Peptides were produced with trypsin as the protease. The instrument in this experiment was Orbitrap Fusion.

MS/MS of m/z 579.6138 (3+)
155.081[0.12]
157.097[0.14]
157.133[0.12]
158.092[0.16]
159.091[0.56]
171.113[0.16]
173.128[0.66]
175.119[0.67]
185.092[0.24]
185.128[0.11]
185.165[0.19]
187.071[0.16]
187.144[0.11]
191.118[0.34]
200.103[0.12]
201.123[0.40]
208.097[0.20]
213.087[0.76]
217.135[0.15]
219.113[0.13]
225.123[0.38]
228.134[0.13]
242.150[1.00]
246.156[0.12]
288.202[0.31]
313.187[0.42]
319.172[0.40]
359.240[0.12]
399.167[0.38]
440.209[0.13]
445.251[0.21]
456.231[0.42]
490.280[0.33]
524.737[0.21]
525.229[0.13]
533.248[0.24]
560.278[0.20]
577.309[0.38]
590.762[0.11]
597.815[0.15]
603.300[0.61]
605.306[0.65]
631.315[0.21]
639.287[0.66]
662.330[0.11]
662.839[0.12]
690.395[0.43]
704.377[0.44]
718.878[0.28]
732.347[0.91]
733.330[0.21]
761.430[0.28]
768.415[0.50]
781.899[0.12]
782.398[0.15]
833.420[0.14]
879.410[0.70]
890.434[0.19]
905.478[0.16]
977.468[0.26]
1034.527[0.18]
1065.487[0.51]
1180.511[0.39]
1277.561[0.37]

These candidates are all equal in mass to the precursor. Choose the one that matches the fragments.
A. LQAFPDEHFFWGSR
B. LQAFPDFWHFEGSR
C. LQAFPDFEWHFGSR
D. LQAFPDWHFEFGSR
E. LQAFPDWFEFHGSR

E = LQAFPDWFEFHGSR. Matched b and y ions stand at 10 for A, 11 for B, 11 for C, 12 for D and 15 for E.

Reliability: high
Identified fragments: 242.15 = b2, 732.35 = y6, 213.09 = int. PD, 879.41 = y7, 175.12 = y1, 639.29 = y10^2+, 603.30 = y5, 159.09 = imm. W, 1065.49 = y8, 313.19 = b3, 456.23 = y4, 319.17 = y3, 1180.51 = y9, 225.12 = b2-NH3, 399.17 = int. PDW, 1277.56 = y10, 191.12 = int. AF-CO, 533.25 = y8^2+, 185.09 = int. PD-CO, 524.74 = y8-NH3^2+, 158.09 = y1-NH3, 219.11 = int. AF, 440.21 = y7^2+, 200.10 = int. QA, 590.76 = y9^2+